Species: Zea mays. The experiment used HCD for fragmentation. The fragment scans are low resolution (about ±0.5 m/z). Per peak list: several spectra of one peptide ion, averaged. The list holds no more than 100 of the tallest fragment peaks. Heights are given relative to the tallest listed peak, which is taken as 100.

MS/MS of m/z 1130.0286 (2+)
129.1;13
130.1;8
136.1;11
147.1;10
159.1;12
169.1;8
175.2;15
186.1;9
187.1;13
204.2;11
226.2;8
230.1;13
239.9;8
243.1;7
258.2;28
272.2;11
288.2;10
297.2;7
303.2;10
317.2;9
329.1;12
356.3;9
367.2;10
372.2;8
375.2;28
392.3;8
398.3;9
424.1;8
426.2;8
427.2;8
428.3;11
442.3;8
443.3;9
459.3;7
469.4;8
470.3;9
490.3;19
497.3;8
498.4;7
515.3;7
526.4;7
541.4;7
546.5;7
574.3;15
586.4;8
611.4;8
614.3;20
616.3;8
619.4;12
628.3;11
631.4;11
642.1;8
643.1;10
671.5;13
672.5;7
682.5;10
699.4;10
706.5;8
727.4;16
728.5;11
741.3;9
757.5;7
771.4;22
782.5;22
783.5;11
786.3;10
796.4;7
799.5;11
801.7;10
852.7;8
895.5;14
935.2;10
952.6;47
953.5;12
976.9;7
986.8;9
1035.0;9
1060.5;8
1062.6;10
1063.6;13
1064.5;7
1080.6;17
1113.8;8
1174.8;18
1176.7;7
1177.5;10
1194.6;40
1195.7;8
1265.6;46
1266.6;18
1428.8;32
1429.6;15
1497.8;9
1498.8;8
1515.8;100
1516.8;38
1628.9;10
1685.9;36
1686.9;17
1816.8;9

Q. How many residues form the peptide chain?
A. Residue count: 20.

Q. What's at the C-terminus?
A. Arginine, R.

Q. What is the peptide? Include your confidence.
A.
1) AWANMGISYANQGLYEDSIR [99%]

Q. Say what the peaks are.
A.
1515.8: y13
952.6: y8
1265.6: y11
1194.6: y10
1516.8: y13 M+1
1685.9: y15
1428.8: y12
375.2: y3
258.2: b2
782.5: y6
614.3: b6-NH3
490.3: y4
1266.6: y11 M+1
1080.6: y9
1686.9: y15 M+1
727.4: b7-NH3
574.3: b5
1429.6: y12 M+1
175.2: y1
895.5: y7
1063.6: y9-NH3
230.1: a2
619.4: y5
329.1: b3
953.5: y8 M+1
159.1: imm W
136.1: imm Y
783.5: y6 M+1
631.4: b6
288.2: y2
1628.9: y14
1062.6: y9-H2O
1816.8: y16
443.3: b4
1195.7: y10 M+1
426.2: b4-NH3
1176.7: y10-H2O
1064.5: y9-NH3 M+1